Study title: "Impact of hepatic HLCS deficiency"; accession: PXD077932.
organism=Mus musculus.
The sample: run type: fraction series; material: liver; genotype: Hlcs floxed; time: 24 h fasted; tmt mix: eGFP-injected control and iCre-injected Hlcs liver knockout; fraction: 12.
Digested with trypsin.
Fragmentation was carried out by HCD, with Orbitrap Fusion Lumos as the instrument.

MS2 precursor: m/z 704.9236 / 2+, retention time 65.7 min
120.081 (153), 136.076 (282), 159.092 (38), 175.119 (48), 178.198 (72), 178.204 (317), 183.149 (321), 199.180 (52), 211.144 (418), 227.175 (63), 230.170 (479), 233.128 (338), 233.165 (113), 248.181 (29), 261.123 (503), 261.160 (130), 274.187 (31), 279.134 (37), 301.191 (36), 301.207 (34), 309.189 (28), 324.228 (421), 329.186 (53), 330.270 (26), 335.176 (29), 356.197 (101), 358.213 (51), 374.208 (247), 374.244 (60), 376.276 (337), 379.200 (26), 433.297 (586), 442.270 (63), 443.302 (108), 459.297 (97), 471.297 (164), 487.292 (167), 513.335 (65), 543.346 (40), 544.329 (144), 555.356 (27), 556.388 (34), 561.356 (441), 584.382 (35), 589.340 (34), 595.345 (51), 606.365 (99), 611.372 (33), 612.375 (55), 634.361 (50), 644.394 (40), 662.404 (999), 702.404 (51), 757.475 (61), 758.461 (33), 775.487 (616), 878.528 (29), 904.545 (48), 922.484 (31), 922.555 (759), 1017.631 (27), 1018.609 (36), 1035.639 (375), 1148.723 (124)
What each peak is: 120.081 = imm F; 136.076 = imm Y; 183.149 = PI-CO internal; 199.180 = IL-CO internal; 211.144 = PI internal; 227.175 = IL internal; 230.170 = tag ion; 233.128 = a2; 233.165 = LF-CO internal; 261.123 = b2; 261.160 = LF internal; 324.228 = PIL internal; 356.197 = b3-H2O; 374.208 = b3; 374.244 = ILF internal; 376.276 = y1; 433.297 = y2; 459.297 = a4; 471.297 = PILF internal; 487.292 = b4; 543.346 = y3-H2O; 544.329 = y3-NH3; 561.356 = y3; 584.382 = PILFL internal; 606.365 = a5; 634.361 = b5; 644.394 = y4-H2O; 662.404 = y4; 757.475 = y5-H2O; 758.461 = y5-NH3; 775.487 = y5; 904.545 = y6-H2O; 922.555 = y6; 1017.631 = y7-H2O; 1018.609 = y7-NH3; 1035.639 = y7; 1148.723 = y8
Proposed sequence: YPILFLTQGK[+229.1629]
Reliability: 0.99
Modified residues: a TMT 6/10/11-plex tag on K10
Molecular formula: C66[13C]4H110N13[15N]O16
Calculated mass: 1407.8329 Da
Matched intensity: 86%
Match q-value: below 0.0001
Protein match: Glycerophosphocholine phosphodiesterase GPCPD1 (Gpcpd1, Q8C0L9)
Stretches of unproven order: Y1-P2